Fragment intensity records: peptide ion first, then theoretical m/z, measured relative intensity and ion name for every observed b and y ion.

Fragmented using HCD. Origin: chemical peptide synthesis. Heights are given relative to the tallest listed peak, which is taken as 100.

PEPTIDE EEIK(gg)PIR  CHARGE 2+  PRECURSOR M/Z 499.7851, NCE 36
picco 175.119: 22 y1
picco 259.092: 12 b2
picco 288.203: 4 y2
picco 314.200: 4 y4²⁺
picco 370.742: 3 y5²⁺
picco 385.256: 100 y3
picco 627.394: 33 y4
picco 740.478: 23 y5
picco 869.520: 3 y6

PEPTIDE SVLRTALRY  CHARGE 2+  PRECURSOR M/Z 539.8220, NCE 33
picco 182.081: 40 y1
picco 187.108: 80 b2
picco 449.285: 100 b8²⁺
picco 456.293: 20 b4
picco 522.303: 40 y4
picco 623.351: 80 y5
picco 628.378: 40 b6
picco 741.462: 60 b7

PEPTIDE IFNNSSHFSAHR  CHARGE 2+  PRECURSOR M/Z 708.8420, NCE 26
picco 175.119: 21 y1
picco 261.160: 21 b2
picco 312.178: 12 y2
picco 375.203: 10 b3
picco 383.215: 8 y3
picco 470.247: 30 y4
picco 489.246: 8 b4
picco 521.744: 13 y9²⁺
picco 578.766: 100 y10²⁺
picco 617.315: 23 y5
picco 652.300: 85 y11²⁺
picco 754.374: 24 y6
picco 800.369: 14 b7
picco 841.406: 29 y7
picco 928.438: 28 y8
picco 947.437: 18 b8
picco 1042.481: 19 y9
picco 1156.524: 35 y10
picco 1242.565: 16 b11

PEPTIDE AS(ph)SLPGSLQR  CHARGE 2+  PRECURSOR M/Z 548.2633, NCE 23
picco 175.119: 1 y1
picco 239.043: 2 b2
picco 303.178: 1 y2
picco 326.075: 2 b3
picco 329.188: 15 y6²⁺
picco 385.730: 2 y7²⁺
picco 416.262: 1 y3
picco 439.159: 12 b4
picco 503.294: 1 y4
picco 560.315: 5 y5
picco 657.368: 100 y6
picco 770.452: 2 y7
picco 857.484: 3 y8

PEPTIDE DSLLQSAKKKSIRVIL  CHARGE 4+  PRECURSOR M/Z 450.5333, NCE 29
picco 132.102: 24 y1
picco 203.066: 19 b2
picco 245.186: 5 y2
picco 316.150: 2 b3
picco 414.787: 3 y7²⁺
picco 414.947: 3 y11³⁺
picco 457.633: 14 y12³⁺
picco 478.834: 2 y8²⁺
picco 495.328: 100 y13³⁺
picco 500.355: 2 y4
picco 533.022: 62 y14³⁺
picco 542.882: 4 y9²⁺
picco 556.677: 3 b15³⁺
picco 562.033: 18 y15³⁺
picco 578.400: 5 y10²⁺
picco 621.916: 53 y11²⁺
picco 685.946: 50 y12²⁺
picco 700.472: 10 y6
picco 742.488: 22 y13²⁺
picco 828.567: 3 y7
picco 956.661: 2 y8

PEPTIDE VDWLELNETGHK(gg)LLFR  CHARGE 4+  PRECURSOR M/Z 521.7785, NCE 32
picco 175.119: 20 y1
picco 215.103: 33 b2
picco 322.187: 28 y2
picco 362.545: 1 y8³⁺
picco 395.750: 3 y5²⁺
picco 401.182: 50 b3
picco 435.271: 34 y3
picco 443.574: 1 y10³⁺
picco 464.280: 39 y6²⁺
picco 481.269: 1 y11³⁺
picco 492.791: 41 y7²⁺
picco 514.266: 20 b4
picco 543.314: 81 y8²⁺
picco 548.355: 35 y4
picco 607.836: 47 y9²⁺
picco 643.309: 25 b5
picco 662.346: 2 y15³⁺
picco 664.857: 100 y10²⁺
picco 721.399: 54 y11²⁺
picco 756.393: 4 b6
picco 785.920: 50 y12²⁺
picco 790.493: 33 y5
picco 842.462: 35 y13²⁺
picco 870.436: 1 b7
picco 927.552: 8 y6
picco 984.574: 16 y7
picco 1085.621: 11 y8
picco 1214.664: 3 y9
picco 1328.707: 2 y10

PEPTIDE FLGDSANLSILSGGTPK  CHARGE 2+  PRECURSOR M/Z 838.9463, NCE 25
picco 147.113: 1 y1
picco 244.166: 37 y2
picco 261.160: 44 b2
picco 318.181: 11 b3
picco 345.213: 7 y3
picco 402.235: 3 y4
picco 433.208: 26 b4
picco 459.256: 21 y5
picco 520.240: 9 b5
picco 546.288: 40 y6
picco 591.277: 12 b6
picco 659.372: 47 y7
picco 705.320: 10 b7
picco 708.870: 14 y15²⁺
picco 765.412: 15 y16²⁺
picco 772.456: 26 y8
picco 818.404: 21 b8
picco 859.488: 100 y9
picco 905.436: 5 b9
picco 972.572: 32 y10
picco 1018.520: 6 b10
picco 1086.615: 45 y11
picco 1131.604: 4 b11
picco 1157.652: 24 y12
picco 1218.636: 2 b12
picco 1244.684: 25 y13
picco 1359.711: 9 y14
picco 1416.733: 55 y15
picco 1433.727: 3 b15